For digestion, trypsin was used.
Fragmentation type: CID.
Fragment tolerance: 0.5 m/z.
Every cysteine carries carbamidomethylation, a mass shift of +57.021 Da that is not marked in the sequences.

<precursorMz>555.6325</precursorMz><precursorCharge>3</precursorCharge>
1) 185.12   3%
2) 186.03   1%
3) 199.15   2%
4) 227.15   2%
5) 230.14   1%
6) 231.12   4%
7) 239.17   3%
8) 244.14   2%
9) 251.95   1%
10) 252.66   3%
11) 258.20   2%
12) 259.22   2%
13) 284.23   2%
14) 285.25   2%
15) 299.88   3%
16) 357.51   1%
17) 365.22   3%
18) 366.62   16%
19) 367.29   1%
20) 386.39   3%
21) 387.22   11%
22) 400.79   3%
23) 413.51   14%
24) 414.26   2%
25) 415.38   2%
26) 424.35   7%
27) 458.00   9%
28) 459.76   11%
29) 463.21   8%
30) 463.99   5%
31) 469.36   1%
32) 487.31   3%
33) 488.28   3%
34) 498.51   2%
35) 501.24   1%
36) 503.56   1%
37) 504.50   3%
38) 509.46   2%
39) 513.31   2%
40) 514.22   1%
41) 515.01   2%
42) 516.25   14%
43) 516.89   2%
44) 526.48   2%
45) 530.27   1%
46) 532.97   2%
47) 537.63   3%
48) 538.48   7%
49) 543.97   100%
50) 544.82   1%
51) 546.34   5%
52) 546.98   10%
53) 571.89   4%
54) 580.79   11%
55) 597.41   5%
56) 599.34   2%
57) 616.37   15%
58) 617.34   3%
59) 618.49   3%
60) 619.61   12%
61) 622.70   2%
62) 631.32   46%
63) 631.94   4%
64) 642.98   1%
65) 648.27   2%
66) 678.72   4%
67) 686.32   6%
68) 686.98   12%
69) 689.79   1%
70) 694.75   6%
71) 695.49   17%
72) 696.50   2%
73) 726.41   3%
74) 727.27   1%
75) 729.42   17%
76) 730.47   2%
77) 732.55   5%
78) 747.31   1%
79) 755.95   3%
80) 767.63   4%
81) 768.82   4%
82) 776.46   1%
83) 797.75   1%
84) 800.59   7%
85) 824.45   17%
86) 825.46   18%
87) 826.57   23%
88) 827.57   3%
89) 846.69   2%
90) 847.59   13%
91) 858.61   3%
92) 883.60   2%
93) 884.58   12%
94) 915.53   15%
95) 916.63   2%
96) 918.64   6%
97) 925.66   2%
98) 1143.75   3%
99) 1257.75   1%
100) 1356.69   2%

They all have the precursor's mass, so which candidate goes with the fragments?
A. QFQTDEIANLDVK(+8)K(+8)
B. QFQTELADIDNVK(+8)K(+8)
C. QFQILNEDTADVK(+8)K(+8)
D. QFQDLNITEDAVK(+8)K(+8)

QFQTELADIDNVK(+8)K(+8), listed as B. The b and y ion matches total 9 for A, 16 for B, 5 for C and 7 for D.

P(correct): 0.99
Assigned peaks: 252.66 [y4++] | 258.20 [b2-H2O+] | 366.62 [y6++] | 387.22 [b3-NH3+] | 424.35 [y7++] | 459.76 [y8++] | 504.50 [y4+] | 516.25 [y9++] | 580.79 [y10++] | 616.37 [b5-H2O+] | 619.61 [y5+] | 631.32 [y11++] | 695.49 [y12++] | 729.42 [b6-H2O+] | 730.47 [b6-H2O+ 13C] | 732.55 [y6+] | 755.95 [b13++] | 847.59 [y7+] | 915.53 [b8-H2O+] | 916.63 [b8-H2O+ 13C] | 918.64 [y8+]